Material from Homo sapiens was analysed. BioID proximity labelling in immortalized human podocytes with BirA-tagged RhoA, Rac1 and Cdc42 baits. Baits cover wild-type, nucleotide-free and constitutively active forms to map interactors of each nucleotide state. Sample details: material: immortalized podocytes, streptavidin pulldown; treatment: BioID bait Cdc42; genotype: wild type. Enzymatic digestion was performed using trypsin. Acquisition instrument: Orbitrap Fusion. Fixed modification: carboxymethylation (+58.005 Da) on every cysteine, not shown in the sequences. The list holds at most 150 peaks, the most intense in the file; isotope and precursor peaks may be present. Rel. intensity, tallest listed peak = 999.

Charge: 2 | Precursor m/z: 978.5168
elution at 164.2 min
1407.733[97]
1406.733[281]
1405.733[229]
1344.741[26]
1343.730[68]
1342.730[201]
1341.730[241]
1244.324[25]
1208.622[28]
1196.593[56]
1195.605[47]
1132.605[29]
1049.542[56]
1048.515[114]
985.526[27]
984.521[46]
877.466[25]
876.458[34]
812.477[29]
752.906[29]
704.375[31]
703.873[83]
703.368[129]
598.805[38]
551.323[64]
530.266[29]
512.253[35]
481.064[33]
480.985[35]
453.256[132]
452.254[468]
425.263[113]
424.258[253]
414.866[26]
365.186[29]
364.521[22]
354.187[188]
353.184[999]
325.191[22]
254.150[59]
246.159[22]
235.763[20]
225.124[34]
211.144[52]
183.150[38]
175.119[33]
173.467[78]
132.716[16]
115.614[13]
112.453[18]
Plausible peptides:
  [-17.0265]-QLQVVPLFGDM[+15.9949]QIELAR: 99%
Calculated mass: 1955.0186 Da | Error: +0.2 ppm | Share of listed intensity explained: 87% | Cleavages seen: 9 of 16 | Neutral mass: 1955.019 Da
Ions assigned:
y1+ 175.119
y2+ 246.159
y7+ 876.458
y9+ 1048.515
y10+ 1195.605
y12+ 1405.733
y12++ 703.368
y13++ 752.906
b2+ 225.124
b3+ 353.184
b4+ 452.254
b5+ 551.323
y9-CH4SO+ 984.521
y12-CH4SO+ 1341.730
a3+ 325.191
a4+ 424.258
internal PL-CO 183.150
internal PL 211.144
internal PLFGD 530.266
b3+ isotope 354.187
a4+ isotope 425.263
b4+ isotope 453.256
y12++ isotope 703.873
y12++ 2nd isotope 704.375
y7+ isotope 877.466
y9-CH4SO+ isotope 985.526
y12-CH4SO+ isotope 1342.730
y12-CH4SO+ 2nd isotope 1343.730
y12-CH4SO+ 3rd isotope 1344.741
y12+ isotope 1406.733
y12+ 2nd isotope 1407.733